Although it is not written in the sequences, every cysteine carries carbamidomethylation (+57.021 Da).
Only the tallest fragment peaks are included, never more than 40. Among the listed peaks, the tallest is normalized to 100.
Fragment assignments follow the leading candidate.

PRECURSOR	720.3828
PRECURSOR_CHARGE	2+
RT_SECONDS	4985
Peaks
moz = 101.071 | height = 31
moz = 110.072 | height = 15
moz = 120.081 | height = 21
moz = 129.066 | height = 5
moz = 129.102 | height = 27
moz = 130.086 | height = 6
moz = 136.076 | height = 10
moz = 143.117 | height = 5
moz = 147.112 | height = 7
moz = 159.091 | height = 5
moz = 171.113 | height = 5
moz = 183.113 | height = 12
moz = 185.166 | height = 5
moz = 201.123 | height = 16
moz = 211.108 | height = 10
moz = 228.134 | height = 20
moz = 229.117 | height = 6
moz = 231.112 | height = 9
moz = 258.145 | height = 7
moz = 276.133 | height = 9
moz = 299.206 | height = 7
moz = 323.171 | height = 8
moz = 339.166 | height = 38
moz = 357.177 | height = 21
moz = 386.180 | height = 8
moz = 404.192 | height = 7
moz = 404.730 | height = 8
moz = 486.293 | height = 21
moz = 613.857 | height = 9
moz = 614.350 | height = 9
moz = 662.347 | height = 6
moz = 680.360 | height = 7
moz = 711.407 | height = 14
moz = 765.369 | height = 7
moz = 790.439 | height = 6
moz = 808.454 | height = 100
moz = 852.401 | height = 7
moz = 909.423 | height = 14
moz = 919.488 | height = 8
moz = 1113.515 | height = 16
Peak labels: y1 +K (147.112), y4 +PLE (486.293), y6 +GA (614.350), y7 +P (711.407), y8 +P (808.454), y8^2+ (404.730), b2 +EV (229.117), b3 +Q (357.177), y1-H2O (129.102), y1-NH3 (130.086), y2-H2O (258.145), y8-H2O (790.439), y9-NH3 (919.488), b2-H2O (211.108), b3-H2O (339.166), a2 (201.123), int GA (129.066), int VQ (228.134), int QF (276.133), int QPP (323.171), int QFQ (404.192), imm(Q) (101.071), imm(F) (120.081)
Leading candidate: EVQFQPPGAPLEK
Conf.: 0.99
PTMs: none
Calculated monoisotopic mass: 1438.7456 Da
Error: +3.8 ppm
Cleavages seen: 7 of 12
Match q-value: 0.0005
Residues the ladder does not order: E1-V2, F4-Q5, G8-A9, P10-E12

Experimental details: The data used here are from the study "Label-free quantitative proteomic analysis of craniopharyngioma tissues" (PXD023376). Sample species: Homo sapiens. The sample: material: tumor tissue; clinical group: papillary craniopharyngioma. Proteolysis was carried out with trypsin. Tandem mass spectra were obtained on Q Exactive Plus by means of HCD fragmentation.